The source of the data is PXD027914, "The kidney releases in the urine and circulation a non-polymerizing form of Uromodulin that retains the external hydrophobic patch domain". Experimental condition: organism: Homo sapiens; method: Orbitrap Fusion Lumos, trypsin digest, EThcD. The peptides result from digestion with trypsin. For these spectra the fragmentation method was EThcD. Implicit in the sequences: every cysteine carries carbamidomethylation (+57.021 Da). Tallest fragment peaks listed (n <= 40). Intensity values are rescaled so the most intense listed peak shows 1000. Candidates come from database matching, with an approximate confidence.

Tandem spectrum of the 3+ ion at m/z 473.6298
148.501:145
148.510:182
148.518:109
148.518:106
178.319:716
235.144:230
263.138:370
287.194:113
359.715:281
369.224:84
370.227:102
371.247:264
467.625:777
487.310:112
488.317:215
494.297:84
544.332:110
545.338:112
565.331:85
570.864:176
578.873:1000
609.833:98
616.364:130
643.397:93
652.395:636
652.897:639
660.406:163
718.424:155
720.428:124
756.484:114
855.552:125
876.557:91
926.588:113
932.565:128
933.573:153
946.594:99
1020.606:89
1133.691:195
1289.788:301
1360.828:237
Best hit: VYTIAVLVGSLRK
Estimated probability: 98%
Not ruled out: nothing close
Modifications: none
Chemical formula: C66H115N17O17
Error: +1.3 ppm
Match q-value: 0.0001
Neutral mass: 1417.868 Da
Peaks accounted for: 578.873 [y11^2], 467.625 [p-H2O^3], 652.897 [z12^2+i], 652.395 [z12^2], 263.138 [b2], 1289.788 [c12], 235.144 [a2], 488.317 [z4+H], 1133.691 [c11], 570.864 [z11^2], 660.406 [y12^2], 933.573 [c9], 932.565 [c9-H], 855.552 [z8], 756.484 [z7], 287.194 [z2], 926.588 [z9], 487.310 [z4], 545.338 [z5+H], 544.332 [z5], 643.397 [z6], 876.557 [c8], 1020.606 [c10], 565.331 [c5], 494.297 [c4]